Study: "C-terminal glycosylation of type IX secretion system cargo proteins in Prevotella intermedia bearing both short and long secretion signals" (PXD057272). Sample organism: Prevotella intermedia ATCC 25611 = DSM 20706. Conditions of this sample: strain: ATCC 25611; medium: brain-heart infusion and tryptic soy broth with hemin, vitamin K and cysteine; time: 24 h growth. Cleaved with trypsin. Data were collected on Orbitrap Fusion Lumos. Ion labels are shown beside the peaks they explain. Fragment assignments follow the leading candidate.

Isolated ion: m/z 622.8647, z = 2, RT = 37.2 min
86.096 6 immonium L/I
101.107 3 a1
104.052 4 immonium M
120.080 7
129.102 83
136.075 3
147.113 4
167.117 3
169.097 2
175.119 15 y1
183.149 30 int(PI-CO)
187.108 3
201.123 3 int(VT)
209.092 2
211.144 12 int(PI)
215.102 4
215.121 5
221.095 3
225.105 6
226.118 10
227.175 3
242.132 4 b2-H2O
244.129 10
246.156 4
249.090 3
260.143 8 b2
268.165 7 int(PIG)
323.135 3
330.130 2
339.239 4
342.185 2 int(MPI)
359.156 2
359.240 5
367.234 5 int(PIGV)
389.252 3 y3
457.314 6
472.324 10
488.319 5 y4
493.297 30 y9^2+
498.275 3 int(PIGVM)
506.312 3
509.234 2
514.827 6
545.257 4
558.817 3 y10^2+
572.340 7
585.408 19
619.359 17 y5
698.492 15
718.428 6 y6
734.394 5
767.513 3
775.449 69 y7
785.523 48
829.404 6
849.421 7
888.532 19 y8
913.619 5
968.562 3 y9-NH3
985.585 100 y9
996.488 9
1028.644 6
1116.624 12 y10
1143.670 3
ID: KMPIGVMVTLR (very strong)
Theoretical neutral mass: 1243.7145 Da | Explained intensity: 52% | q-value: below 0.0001 | Precursor neutral mass: 1243.715 Da | Residues the ladder does not order: T9-L10
Probably co-isolated: VDDKSILLIAR/2 at m/z 621.87, with b2 215.102, y2 246.156, b3 330.130, y3 359.240, y4 472.324, b5 545.257, y5 585.408, y6 698.492, y7 785.523, y8 913.619, y9 1028.644, y10 1143.670